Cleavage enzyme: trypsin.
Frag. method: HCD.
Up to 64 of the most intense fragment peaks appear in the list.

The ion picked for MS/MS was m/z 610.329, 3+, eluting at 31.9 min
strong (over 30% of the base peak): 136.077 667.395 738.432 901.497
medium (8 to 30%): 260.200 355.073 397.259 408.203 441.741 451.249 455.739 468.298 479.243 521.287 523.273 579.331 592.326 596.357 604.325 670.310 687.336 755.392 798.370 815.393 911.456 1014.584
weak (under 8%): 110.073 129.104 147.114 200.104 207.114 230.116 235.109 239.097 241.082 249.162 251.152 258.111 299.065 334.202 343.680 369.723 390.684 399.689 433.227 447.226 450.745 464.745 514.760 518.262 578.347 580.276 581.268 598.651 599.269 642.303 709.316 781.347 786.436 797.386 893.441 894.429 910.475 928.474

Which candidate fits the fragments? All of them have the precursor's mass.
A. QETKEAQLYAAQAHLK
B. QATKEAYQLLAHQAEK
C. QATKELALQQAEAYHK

Chosen: A (QETKEAQLYAAQAHLK).

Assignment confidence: 0.99
Peak annotations:
738.432 → y7
901.497 → y8
667.395 → y6
136.077 → immonium Y
911.456 → b8-NH3
604.325 → p-H2O+++
798.370 → b7-NH3
451.249 → y8++
397.259 → y3
468.298 → y4
1014.584 → y9
596.357 → y5
815.393 → b7
670.310 → b6-NH3
455.739 → b8-H2O++
687.336 → b6
408.203 → b7++
579.331 → y5-NH3
260.200 → y2
369.723 → y7++
399.689 → b7-NH3++
599.269 → b5-NH3
928.474 → b8
110.073 → immonium H
786.436 → y14++
147.114 → y1
797.386 → b7-H2O
251.152 → internal HL
129.104 → y1-H2O
910.475 → b8-H2O
207.114 → internal YA-CO
334.202 → y6++
200.104 → internal AQ
258.111 → b2
241.082 → b2-NH3
464.745 → b8++
235.109 → internal YA
230.116 → a2